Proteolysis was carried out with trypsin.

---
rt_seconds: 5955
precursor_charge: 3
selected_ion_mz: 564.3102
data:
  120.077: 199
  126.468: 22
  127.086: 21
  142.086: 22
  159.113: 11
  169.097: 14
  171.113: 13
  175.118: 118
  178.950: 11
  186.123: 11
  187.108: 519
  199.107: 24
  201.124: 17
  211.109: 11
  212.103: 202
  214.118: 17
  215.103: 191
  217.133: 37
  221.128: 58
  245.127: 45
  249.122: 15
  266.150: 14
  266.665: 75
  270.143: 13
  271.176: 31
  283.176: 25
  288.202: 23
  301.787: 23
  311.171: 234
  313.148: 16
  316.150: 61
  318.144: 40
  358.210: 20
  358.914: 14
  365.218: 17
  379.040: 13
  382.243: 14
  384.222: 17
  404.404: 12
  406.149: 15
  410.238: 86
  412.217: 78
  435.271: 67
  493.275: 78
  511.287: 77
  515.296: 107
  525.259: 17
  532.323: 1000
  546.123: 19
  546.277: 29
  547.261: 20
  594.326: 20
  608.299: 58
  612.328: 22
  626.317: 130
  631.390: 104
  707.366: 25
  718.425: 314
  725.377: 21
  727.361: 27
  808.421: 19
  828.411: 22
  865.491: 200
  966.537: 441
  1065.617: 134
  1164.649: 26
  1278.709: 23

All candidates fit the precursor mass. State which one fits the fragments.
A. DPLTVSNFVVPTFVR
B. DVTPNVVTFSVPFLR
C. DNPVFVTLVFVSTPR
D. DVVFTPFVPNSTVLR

Candidate B. The number of matched b and y ions is 3 for A, 15 for B, 1 for C and 3 for D.

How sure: 99%
Ion assignments: y1+ (175.12), y2+ (288.20), y3+ (435.27), y4+ (532.32), y4++ (266.67), y5+ (631.39), y6+ (718.43), y7+ (865.49), y8+ (966.54), y9+ (1065.62), y11+ (1278.71), b2+ (215.10), b3+ (316.15), b6+ (626.32), b7+ (725.38), y2-NH3+ (271.18), y4-NH3+ (515.30), b6-H2O+ (608.30), b7-H2O+ (707.37), b8-H2O+ (808.42), a2+ (187.11), internal TP-CO (171.11), internal NV-CO (186.12), internal TP (199.11), internal VT (201.12), internal PN (212.10), internal NV (214.12), internal PF-CO (217.13), internal TF-CO (221.13), internal PF (245.13), internal TF (249.12), internal PNV (311.17), internal TPN (313.15), internal PFL (358.21), internal PNVV (410.24), internal VTPN (412.22), internal PNVVT (511.29)